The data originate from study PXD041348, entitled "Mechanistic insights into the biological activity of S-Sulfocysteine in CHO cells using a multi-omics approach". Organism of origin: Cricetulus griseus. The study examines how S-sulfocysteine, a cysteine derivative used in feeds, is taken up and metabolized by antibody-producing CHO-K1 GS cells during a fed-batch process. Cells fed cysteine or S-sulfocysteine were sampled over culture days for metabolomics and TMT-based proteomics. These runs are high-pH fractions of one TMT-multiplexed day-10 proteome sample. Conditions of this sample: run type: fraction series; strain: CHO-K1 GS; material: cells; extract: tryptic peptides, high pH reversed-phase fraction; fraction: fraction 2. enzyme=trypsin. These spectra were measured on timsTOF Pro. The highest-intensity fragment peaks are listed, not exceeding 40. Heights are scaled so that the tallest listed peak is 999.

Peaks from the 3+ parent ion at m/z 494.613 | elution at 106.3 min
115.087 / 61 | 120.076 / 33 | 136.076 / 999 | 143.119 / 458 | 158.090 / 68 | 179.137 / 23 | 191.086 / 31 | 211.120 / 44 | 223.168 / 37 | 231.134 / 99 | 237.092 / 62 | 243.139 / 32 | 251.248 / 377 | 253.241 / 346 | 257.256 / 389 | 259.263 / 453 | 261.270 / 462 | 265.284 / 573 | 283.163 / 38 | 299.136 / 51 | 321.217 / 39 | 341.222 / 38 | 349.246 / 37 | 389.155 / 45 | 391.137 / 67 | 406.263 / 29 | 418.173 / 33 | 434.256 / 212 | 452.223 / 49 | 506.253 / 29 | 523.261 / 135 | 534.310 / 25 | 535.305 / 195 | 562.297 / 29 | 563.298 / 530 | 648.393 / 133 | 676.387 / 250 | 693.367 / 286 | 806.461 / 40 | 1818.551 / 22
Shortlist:
* [+304.2071]-EELIGIAYNR (confidence 99%)
Modified residues: a TMTpro tag on the N-terminus | Chemical formula: C60[13C]7H109N15[15N]2O20 | Calculated monoisotopic mass: 1480.8210 Da | Cleavages seen: 6 of 9 | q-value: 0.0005 | Neutral mass: 1480.817 Da
Fragment ions: 452.22 [y3], 523.26 [y4], 693.37 [y6], 434.26 [b1], 563.30 [b2], 676.39 [b3], 158.09 [y1-NH3], 406.26 [a1], 535.31 [a2], 648.39 [a3], 136.08 [immonium Y]